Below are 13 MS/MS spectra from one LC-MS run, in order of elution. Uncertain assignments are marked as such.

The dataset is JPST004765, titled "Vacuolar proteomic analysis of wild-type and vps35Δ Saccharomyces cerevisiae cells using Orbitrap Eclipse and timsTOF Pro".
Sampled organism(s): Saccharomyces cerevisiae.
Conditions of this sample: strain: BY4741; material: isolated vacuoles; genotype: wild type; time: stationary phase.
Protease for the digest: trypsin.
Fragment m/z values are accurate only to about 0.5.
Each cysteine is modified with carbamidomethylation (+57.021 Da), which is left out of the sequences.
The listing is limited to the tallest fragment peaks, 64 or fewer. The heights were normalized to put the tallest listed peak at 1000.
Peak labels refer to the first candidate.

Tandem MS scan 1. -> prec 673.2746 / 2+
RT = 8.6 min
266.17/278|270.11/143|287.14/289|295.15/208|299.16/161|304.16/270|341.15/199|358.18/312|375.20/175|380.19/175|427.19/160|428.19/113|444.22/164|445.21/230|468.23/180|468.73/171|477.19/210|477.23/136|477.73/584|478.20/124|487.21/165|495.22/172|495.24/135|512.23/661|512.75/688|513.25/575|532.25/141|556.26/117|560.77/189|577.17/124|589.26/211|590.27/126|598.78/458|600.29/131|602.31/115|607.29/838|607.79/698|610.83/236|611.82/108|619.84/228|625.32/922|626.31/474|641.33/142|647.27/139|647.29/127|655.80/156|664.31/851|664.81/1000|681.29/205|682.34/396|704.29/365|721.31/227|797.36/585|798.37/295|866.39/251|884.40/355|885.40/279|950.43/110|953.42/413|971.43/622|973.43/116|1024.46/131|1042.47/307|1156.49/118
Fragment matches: 304.16 = y3 +NGN | 375.20 = y4 +A | 721.31 = y8 | 266.17 = b2 +HQ | 512.23 = b4 +MD | 625.32 = b5 +L | 682.34 = b6 +G | 797.36 = b7 +D | 884.40 = b8 +S | 971.43 = b9 +S | 1042.47 = b10 +A | 1156.49 = b11 +N | 287.14 = y3-NH3 | 358.18 = y4-NH3 | 444.22 = y5-H2O | 445.21 = y5-NH3 | 532.25 = y6-NH3 | 647.27 = y7-NH3 | 380.19 = b3-NH3 | 495.22 = b4-NH3 | 866.39 = b8-H2O | 953.42 = b9-H2O | 1024.46 = b10-H2O | 607.29 = b5-H2O or b12 2+ | 626.31 = b5 isotope | 798.37 = b7 isotope
Top hit: HQMDLGDSSANGN
Certainty: 0.99
Molecular formula: C51H80N18O23S
Calculated mass: 1344.5364 Da
Observed mass: 1344.535 Da
Order not shown by the fragments: H1-Q2, M3-D4, G12-N13

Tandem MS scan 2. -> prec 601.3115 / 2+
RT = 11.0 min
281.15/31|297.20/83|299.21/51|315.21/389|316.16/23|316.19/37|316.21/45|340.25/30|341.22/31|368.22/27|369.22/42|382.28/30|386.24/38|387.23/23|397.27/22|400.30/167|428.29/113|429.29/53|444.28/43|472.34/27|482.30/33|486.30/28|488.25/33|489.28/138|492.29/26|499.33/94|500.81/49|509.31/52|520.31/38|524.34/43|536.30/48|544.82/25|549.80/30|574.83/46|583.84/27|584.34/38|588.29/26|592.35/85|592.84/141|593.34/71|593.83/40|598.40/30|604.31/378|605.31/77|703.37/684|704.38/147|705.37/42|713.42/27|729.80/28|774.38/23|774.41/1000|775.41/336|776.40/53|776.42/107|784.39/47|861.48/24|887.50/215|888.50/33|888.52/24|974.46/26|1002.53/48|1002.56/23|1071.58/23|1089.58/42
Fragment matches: 489.28 = y4 | 604.31 = y5 +D | 703.37 = y6 +V | 774.41 = y7 +A | 887.50 = y8 +I | 444.28 = y8 2+ | 544.82 = y10 2+ +SN | 315.21 = b3 +LSN | 428.29 = b4 +I | 499.33 = b5 +A | 598.40 = b6 +V | 713.42 = b7 +D | 472.34 = y4-NH3 | 1071.58 = y10-NH3 | 297.20 = b3-H2O | 482.30 = b5-NH3 | 400.30 = a4 | 592.35 = parent-H2O 2+ | 605.31 = y5 isotope | 704.38 = y6 isotope | 775.41 = y7 isotope | 888.50 = y8 isotope
Top hit: LSNIAVDEANR
Certainty: 0.99
Molecular formula: C49H84N16O19
Calculated mass: 1200.6099 Da
Observed mass: 1200.608 Da
Order not shown by the fragments: S2-N3, E8-R11

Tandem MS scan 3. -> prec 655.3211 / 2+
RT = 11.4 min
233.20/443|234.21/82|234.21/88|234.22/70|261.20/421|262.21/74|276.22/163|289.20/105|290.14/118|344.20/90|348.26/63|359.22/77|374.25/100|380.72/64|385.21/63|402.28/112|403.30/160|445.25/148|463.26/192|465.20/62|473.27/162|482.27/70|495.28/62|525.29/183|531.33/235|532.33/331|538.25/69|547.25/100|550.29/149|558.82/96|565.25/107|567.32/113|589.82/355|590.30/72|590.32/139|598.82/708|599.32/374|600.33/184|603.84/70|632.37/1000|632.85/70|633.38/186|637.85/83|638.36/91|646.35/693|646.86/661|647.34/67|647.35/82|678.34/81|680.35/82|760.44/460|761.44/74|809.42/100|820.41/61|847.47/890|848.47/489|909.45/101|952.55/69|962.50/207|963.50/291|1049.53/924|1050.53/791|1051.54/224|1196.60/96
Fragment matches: 289.20 = y2 +NR | 402.28 = y3 +I | 531.33 = y4 +E | 632.37 = y5 +T | 760.44 = y6 +Q | 380.72 = y6 2+ | 847.47 = y7 +S | 962.50 = y8 +D | 1049.53 = y9 +S | 525.29 = y9 2+ | 1196.60 = y10 +F | 598.82 = y10 2+ | 261.20 = b2 +IF | 348.26 = b3 +S | 463.26 = b4 +D | 550.29 = b5 +S | 678.34 = b6 +Q | 385.21 = y3-NH3 | 445.25 = b4-H2O | 532.33 = b5-H2O | 233.20 = a2 | 646.35 = parent-H2O 2+ | 848.47 = y7 isotope
Top hit: IFSDSQTEINR
Certainty: 0.99
Molecular formula: C55H88N16O21
Calculated mass: 1308.6310 Da
Observed mass: 1308.628 Da
Order not shown by the fragments: N10-R11

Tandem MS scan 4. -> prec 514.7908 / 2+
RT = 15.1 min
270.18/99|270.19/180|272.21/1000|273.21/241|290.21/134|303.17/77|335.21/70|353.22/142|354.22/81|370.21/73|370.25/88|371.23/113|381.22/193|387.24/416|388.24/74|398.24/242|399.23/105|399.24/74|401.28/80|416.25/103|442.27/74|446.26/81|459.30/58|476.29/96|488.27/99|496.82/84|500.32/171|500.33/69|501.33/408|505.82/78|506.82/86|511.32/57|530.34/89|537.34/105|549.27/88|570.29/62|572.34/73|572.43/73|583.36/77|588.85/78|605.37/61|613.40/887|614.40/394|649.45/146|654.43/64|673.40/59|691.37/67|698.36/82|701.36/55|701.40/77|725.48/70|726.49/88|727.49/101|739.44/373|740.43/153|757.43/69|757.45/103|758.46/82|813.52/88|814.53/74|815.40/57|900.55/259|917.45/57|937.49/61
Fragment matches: 272.21 = y2 +PR | 387.24 = y3 +D | 500.32 = y4 +I | 613.40 = y5 +L | 726.49 = y6 +L | 813.52 = y7 +S | 900.55 = y8 +S | 303.17 = b3 +QSS | 416.25 = b4 +L | 757.45 = b7 +LID | 370.25 = y3-NH3 | 398.24 = b4-H2O | 511.32 = b5-H2O | 739.44 = b7-H2O | 505.82 = parent-H2O 2+ | 614.40 = y5 isotope
Top hit: QSSLLIDPR
Certainty: 0.99
Molecular formula: C44H77N13O15
Calculated mass: 1027.5662 Da
Observed mass: 1027.567 Da
Order not shown by the fragments: P8-R9

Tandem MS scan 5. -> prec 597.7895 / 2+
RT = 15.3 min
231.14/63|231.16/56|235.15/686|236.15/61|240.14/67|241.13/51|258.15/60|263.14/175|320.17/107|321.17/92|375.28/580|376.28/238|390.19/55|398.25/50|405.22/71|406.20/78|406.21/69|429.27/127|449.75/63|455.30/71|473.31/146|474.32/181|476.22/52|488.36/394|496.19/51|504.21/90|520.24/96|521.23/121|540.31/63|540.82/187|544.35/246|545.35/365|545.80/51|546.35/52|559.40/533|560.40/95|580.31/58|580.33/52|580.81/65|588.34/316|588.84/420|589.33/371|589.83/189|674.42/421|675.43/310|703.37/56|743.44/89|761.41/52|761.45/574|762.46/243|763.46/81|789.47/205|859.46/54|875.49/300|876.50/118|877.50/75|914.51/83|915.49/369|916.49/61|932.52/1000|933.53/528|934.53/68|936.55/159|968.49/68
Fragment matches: 375.28 = y3 +SLR | 488.36 = y4 +I | 559.40 = y5 +A | 674.42 = y6 +D | 761.45 = y7 +S | 875.49 = y8 +N | 932.52 = y9 +G | 540.31 = y10 2+ +F | 263.14 = b2 +DF | 320.17 = b3 +G | 521.23 = b5 +NS | 743.44 = y7-H2O | 429.27 = y8-H2O 2+ | 914.51 = y9-H2O | 504.21 = b5-NH3 | 235.15 = a2 | 406.20 = a4 | 588.84 = parent-H2O 2+ | 560.40 = y5 isotope | 762.46 = y7 isotope | 876.50 = y8 isotope | 933.53 = y9 isotope
Top hit: DFGNSDAISLR
Certainty: 0.99
Molecular formula: C50H79N15O19
Calculated mass: 1193.5677 Da
Observed mass: 1193.564 Da
Order not shown by the fragments: S9-R11

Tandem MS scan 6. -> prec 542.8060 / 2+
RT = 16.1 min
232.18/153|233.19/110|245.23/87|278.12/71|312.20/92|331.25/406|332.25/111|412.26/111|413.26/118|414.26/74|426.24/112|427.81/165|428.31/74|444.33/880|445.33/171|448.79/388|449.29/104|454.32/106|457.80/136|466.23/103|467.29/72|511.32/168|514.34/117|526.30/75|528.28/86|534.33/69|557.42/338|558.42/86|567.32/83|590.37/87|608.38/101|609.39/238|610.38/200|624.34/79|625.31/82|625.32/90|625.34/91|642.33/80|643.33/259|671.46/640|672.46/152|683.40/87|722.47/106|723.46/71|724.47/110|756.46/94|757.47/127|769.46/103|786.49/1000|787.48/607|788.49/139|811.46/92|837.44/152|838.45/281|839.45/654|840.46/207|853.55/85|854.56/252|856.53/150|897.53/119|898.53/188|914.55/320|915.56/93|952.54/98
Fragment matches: 232.18 = y2 +GR | 331.25 = y3 +V | 444.33 = y4 +L | 557.42 = y5 +L | 671.46 = y6 +N | 786.49 = y7 +D | 914.55 = y8 +Q | 457.80 = y8 2+ | 514.34 = y9 2+ +L | 414.26 = b4 | 528.28 = b5 +N | 853.55 = b8 +LLV | 769.46 = y7-NH3 | 897.53 = y8-NH3 | 624.34 = b6-NH3 | 445.33 = y4 isotope | 558.42 = y5 isotope | 672.46 = y6 isotope | 787.48 = y7 isotope | 915.56 = y8 isotope
Top hit: GLQDNLLVGR
Certainty: 0.99
Molecular formula: C46H81N15O15
Calculated mass: 1083.6037 Da
Observed mass: 1083.597 Da
Order not shown by the fragments: G9-R10

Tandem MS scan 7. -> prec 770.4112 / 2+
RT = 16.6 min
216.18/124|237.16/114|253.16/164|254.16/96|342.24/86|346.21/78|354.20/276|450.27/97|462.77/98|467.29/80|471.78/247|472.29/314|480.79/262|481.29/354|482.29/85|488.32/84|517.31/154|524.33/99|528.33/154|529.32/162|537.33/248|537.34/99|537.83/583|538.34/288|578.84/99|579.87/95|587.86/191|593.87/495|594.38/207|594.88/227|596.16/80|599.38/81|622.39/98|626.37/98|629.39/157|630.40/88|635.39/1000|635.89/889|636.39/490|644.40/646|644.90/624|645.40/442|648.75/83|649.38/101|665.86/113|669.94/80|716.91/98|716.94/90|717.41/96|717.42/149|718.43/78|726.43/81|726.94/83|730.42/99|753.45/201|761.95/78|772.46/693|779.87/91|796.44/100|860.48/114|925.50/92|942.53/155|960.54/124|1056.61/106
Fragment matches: 253.16 = y2 +YA | 354.20 = y3 +T | 467.29 = y4 +L | 629.39 = b5 | 730.42 = b6 +T | 960.54 = b8 +ET | 593.87 = b10 2+ +IL | 644.40 = b11 2+ +T | 942.53 = b8-H2O | 1056.61 = b9-NH3 | 488.32 = a4
Top hit: IQHHITETILTYA
Certainty: 0.99
Molecular formula: C70H110N18O21
Calculated mass: 1538.8093 Da
Observed mass: 1538.808 Da
Order not shown by the fragments: I1-I5, E7-T8, Y12-A13

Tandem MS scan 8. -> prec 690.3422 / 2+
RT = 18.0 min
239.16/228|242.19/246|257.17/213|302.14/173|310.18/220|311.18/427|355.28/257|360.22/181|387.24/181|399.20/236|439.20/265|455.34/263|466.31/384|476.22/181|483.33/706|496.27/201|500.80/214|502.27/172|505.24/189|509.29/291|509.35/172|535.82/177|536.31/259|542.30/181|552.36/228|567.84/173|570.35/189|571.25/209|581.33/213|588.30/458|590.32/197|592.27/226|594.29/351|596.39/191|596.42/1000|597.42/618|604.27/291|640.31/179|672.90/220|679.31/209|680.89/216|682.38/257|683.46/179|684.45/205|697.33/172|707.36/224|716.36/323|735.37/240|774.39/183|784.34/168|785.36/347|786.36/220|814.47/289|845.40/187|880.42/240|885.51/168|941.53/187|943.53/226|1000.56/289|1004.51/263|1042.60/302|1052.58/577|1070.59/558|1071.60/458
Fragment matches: 310.18 = y3 +FGS | 697.33 = y8 | 784.34 = y9 +S | 355.28 = b3 +LLQ | 483.33 = b5 +GA | 596.42 = b6 +L | 885.51 = b9 +SSD | 1070.59 = b12 +GGA | 592.27 = y7-H2O | 679.31 = y8-H2O | 466.31 = b5-NH3 | 1052.58 = b12-H2O | 455.34 = a5 | 1071.60 = b12 isotope
Top hit: LLQGALSSDGGAFGS
Certainty: 0.70
Observed mass: 1378.670 Da

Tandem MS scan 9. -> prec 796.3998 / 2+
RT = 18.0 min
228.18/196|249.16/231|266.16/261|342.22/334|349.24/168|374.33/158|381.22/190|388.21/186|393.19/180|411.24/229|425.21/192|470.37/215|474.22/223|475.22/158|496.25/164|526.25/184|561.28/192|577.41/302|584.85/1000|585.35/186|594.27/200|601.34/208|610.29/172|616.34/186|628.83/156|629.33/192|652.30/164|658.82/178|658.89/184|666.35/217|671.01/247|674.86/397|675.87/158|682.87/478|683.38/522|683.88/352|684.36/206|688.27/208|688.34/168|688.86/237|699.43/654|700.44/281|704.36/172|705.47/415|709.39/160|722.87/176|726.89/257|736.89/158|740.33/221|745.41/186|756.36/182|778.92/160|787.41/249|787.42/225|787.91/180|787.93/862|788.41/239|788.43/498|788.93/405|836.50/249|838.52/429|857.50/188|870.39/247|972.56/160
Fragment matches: 577.41 = y5 | 705.47 = y6 +Q | 836.50 = y7 +M | 682.87 = y12 2+ | 228.18 = b2 +NI | 342.22 = b3 +N | 756.36 = b7 | 496.25 = b5-NH3 | 610.29 = b6-H2O | 870.39 = b8-NH3 | 787.41 = parent-H2O 2+
Top hit: NINNGDQMQGFLIK
Certainty: 0.50
Observed mass: 1590.785 Da

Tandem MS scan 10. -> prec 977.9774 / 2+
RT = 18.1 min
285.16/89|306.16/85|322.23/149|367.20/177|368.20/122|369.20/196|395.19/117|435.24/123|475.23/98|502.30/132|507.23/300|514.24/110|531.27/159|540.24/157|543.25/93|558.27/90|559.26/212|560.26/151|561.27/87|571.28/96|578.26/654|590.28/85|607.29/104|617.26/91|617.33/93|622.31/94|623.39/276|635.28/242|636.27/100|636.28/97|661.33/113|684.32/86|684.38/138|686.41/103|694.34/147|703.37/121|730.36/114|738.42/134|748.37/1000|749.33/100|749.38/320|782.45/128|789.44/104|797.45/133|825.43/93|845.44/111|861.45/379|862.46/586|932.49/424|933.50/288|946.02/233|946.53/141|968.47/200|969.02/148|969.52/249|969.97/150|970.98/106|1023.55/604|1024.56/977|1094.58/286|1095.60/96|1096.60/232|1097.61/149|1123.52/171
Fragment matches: 322.23 = y2 +FR | 623.39 = y5 +SLT | 738.42 = y6 +D | 1023.55 = y9 +PST | 1094.58 = y10 +A | 825.43 = y17 2+ | 306.16 = b3 +AM(ox)S | 507.23 = b6 +SGG | 578.26 = b7 +A | 635.28 = b8 +G | 748.37 = b9 +I | 861.45 = b10 +I | 932.49 = b11 +A | 617.33 = b8-H2O | 730.36 = b9-H2O | 607.29 = a8 | 969.02 = parent-H2O 2+ | 636.27 = b8 isotope | 749.33 = b9 isotope | 933.50 = b11 isotope | 1095.60 = y10 isotope
Top hit: AM(ox)SSGGAGIIAPSTDSLTFR
Certainty: 0.99
Molecular formula: C82H135N23O30S
Calculated mass: 1953.9466 Da
Observed mass: 1953.940 Da
Order not shown by the fragments: A1-S3, S4-G6, P12-T14, S16-T18, F19-R20

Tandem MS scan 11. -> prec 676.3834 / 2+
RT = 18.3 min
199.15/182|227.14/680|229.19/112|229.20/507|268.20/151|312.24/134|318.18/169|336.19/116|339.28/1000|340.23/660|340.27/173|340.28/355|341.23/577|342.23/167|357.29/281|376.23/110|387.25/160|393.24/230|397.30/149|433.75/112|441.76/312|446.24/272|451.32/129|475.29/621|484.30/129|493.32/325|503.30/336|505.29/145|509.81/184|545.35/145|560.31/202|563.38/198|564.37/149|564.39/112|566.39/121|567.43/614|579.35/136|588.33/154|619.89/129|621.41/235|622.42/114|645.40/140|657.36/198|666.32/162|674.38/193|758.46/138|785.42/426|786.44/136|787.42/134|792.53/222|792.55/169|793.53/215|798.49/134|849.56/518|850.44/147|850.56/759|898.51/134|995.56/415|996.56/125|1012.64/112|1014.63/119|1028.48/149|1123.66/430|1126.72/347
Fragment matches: 229.20 = y2 +PL | 357.29 = y3 +K | 567.43 = y5 +PL | 792.53 = y7 +PQ | 849.56 = y8 +G | 1012.64 = y9 +Y | 563.38 = y10 2+ +I | 227.14 = b2 +PE | 503.30 = b4 +IY | 560.31 = b5 +G | 657.36 = b6 +P | 785.42 = b7 +Q | 995.56 = b9 +PL | 1123.66 = b10 +K | 339.28 = y3-H2O | 199.15 = a2 | 312.24 = a3 | 475.29 = a4 | 786.44 = b7 isotope | 850.44 = y8 isotope | 996.56 = b9 isotope
Top hit: PEIYGPQPLKPL
Certainty: 0.99
Molecular formula: C65H102N14O17
Calculated mass: 1350.7547 Da
Observed mass: 1350.752 Da
Order not shown by the fragments: P1-E2, P8-L9, P11-L12

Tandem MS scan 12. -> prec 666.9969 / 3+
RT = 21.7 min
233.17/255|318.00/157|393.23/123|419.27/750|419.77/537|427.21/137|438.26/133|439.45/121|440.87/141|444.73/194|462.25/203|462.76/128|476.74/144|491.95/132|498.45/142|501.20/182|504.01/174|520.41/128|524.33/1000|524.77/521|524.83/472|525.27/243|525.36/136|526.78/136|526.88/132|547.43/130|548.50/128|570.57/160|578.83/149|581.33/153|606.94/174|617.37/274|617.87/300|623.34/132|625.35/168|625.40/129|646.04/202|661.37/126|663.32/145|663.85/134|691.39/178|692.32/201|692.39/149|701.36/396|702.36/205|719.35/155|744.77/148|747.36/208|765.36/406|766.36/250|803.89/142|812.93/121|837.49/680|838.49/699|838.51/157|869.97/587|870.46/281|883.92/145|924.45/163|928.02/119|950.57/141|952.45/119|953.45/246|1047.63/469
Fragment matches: 625.35 = y5 | 837.49 = y7 +PD | 419.27 = y7 2+ | 950.57 = y8 +L | 1047.63 = y9 +P | 524.33 = y9 2+ | 617.37 = y10 2+ +W | 869.97 = y15 2+ | 952.45 = b8 | 476.74 = b8 2+ | 812.93 = b14 2+ | 233.17 = a2 or b4 2+ | 318.00 = b3 or y8 3+
Top hit: M(ox)IGFN(deam)GEWPLPDIHVEK
Certainty: 0.60
Close rivals: M(ox)IGFNGEWPLPDIHVEK picked at isotope +1 (0.10)
A deamidated peptide is hard to tell from a heavier isotope of the unmodified one.
Observed mass: 1997.969 Da

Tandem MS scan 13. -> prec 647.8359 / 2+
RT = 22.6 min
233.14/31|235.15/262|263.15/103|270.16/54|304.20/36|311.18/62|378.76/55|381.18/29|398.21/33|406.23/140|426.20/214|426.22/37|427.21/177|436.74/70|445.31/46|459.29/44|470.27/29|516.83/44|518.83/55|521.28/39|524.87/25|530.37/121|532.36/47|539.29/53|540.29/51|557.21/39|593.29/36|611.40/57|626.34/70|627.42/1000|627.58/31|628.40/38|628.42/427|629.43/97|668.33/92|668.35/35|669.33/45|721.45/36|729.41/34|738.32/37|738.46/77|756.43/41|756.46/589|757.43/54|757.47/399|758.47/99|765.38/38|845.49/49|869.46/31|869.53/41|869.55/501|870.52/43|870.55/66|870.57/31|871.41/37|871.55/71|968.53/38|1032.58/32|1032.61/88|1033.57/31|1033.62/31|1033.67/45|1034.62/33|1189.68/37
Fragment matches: 304.20 = y2 +ER | 530.37 = y4 +LI | 627.42 = y5 +P | 756.46 = y6 +E | 378.76 = y6 2+ | 869.55 = y7 +L | 1032.61 = y8 +Y | 516.83 = y8 2+ | 263.15 = b2 +DF | 426.20 = b3 +Y | 539.29 = b4 +L | 668.33 = b5 +E | 765.38 = b6 +P | 738.46 = y6-H2O | 521.28 = b4-H2O | 235.15 = a2 | 398.21 = a3 | 757.43 = y6 isotope | 870.52 = y7 isotope | 1033.57 = y8 isotope
Top hit: DFYLEPLIER
Certainty: 0.99
Molecular formula: C61H91N13O18
Calculated mass: 1293.6605 Da
Observed mass: 1293.657 Da
Order not shown by the fragments: D1-F2, E9-R10